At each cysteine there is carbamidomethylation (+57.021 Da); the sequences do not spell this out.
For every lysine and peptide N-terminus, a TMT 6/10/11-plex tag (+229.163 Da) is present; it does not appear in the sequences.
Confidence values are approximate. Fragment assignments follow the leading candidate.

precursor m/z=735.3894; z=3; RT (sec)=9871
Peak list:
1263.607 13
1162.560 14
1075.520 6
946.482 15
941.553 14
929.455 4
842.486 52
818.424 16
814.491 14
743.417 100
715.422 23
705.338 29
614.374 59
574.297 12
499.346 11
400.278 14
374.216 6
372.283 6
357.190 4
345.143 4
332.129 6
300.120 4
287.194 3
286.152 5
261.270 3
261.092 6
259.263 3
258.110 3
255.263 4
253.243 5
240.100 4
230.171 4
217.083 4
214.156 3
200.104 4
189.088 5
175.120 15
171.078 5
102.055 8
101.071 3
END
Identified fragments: 175.12 y1 +R, 374.22 y3 +AQ, 574.30 y5 +EA, 705.34 y6 +M, 818.42 y7 +I, 946.48 y8 +Q, 1075.52 y9 +E, 1162.56 y10 +S, 1263.61 y11 +T, 287.19 b1 +G, 400.28 b2 +L, 499.35 b3 +V, 614.37 b4 +D, 743.42 b5 +E, 842.49 b6 +V, 941.55 b7 +V, 286.15 y2-NH3, 357.19 y3-NH3, 929.46 y8-NH3, 372.28 a2, 715.42 a5, 814.49 a6, 171.08 internal TS-H2O, 189.09 internal TS, 200.10 internal AQ, 217.08 internal SE, 240.10 internal EQ-H2O, 258.11 internal EQ, 261.09 internal ME, 332.13 internal MEA, 345.14 internal SEQ, 101.07 immonium Q, 102.06 immonium E, 230.17 whole tag
Proposed peptides:
- GLVDEVVTSEQIMEAAQR: 0.99
Elemental formula: C90[13C]4H159N24[15N]O33S
From protein: Enoyl-CoA delta isomerase 1, mitochondrial (MGAL_10B027626, A0A8B6DKX6)
Residues: 199-216
Protein's organism: Mytilus galloprovincialis
Measured neutral mass: 2203.146 Da
Order not shown by the fragments: E14-A15, A16-Q17

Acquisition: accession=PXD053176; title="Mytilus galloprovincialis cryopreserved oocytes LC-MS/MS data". organism=Mytilus galloprovincialis. Experimental condition: material: oocytes; multiplexed conditions: seawater control, DMSO 1.5 M, ethylene glycol 1.5 M, each cryoprotectant with flash freezing or monitored slow freezing; fraction: 3. Peptides were generated by digestion with trypsin. MS instrument: LTQ Orbitrap Elite.